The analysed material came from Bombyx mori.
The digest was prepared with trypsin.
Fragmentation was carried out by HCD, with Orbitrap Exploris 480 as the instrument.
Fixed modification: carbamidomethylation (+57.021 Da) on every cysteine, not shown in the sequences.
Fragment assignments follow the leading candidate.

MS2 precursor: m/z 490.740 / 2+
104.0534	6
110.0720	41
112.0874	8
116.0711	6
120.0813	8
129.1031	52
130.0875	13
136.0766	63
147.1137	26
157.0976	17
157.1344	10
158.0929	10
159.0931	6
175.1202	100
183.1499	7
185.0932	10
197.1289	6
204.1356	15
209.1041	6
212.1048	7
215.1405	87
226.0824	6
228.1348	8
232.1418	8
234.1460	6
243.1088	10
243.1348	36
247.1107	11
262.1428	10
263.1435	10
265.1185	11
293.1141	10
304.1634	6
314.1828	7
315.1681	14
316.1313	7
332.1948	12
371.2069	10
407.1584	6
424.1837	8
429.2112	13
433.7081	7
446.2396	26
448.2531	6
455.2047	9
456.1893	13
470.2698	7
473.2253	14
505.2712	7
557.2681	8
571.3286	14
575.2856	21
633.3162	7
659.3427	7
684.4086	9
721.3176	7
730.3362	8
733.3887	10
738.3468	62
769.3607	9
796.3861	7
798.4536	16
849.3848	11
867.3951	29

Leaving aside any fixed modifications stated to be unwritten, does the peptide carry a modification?
None to report.

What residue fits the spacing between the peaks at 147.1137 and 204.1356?
Gap: 57.0219 | Match: glycine (G) | Residue mass: 57.0215

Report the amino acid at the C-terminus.
Residue: lysine (K).

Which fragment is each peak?
147.1137 (y1 +K) | 204.1356 (y2 +G) | 332.1948 (y3 +Q) | 446.2396 (y4 +N) | 575.2856 (y5 +E) | 738.3468 (y6 +Y) | 867.3951 (y7 +E) | 243.1348 (b2 +LE) | 129.1031 (y1-H2O) | 130.0875 (y1-NH3) | 314.1828 (y3-H2O) | 315.1681 (y3-NH3) | 429.2112 (y4-NH3) | 557.2681 (y5-H2O) | 721.3176 (y6-NH3) | 849.3848 (y7-H2O) | 215.1405 (a2) | 243.1088 (internal NQ) | 265.1185 (internal EY-CO) | 293.1141 (internal EY) | 407.1584 (internal YEN) | 136.0766 (immonium Y)

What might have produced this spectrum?
LEYENQGK
Confidence in the match: 99%

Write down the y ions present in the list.
y1, y2, y3, y4, y5, y6 and y7.

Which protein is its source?
Low molecular mass lipoprotein PBMHPC-21 (P09337), residues 54 to 61; it is shared, with other genes numbering 1.

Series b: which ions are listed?
b2.